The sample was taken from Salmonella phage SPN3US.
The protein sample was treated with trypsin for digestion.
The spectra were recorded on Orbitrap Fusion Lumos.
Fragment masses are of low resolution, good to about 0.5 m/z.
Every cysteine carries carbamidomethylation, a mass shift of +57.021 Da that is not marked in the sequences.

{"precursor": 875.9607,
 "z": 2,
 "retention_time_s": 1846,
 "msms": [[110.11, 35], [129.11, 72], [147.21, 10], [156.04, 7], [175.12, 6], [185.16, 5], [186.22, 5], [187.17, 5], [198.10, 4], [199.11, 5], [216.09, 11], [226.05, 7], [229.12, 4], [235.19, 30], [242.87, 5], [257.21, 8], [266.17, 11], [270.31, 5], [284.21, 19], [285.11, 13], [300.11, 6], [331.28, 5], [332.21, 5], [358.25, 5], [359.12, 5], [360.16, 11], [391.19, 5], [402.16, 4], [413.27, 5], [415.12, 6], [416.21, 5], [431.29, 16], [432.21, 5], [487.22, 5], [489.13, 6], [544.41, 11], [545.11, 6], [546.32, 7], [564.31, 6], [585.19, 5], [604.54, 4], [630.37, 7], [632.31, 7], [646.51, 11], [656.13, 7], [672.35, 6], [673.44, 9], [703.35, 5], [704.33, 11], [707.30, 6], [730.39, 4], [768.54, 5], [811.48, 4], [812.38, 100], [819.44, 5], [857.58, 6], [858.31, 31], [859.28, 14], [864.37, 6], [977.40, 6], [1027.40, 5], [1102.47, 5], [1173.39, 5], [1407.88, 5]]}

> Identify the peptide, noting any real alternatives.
{"SKKPHAGNSHYLFHK": 0.99}

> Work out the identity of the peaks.
129.11 [y1-H2O], 110.11 [imm H], 284.21 [y2], 431.29 [y3], 216.09 [b2], 266.17 [y2-H2O], 544.41 [y4], 704.33 [y12²⁺], 147.21 [y1], 632.31 [b6-NH3], 707.30 [y5], 1407.88 [y12], 199.11 [b2-NH3], 432.21 [y3 iso1], 1102.47 [y9], 768.54 [y13²⁺], 198.10 [b2-H2O]

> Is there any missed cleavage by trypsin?
1; cleavage was missed after K2.

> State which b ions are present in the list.
b2.

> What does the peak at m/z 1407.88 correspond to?
m/z 1407.88 represents y12, namely the last 12 residues (PHAGNSHYLFHK), charge 1+.

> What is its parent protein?
Nucleotide pyrophosphohydrolase (SPN3US_0235, G5DEX8), residues 183 to 197.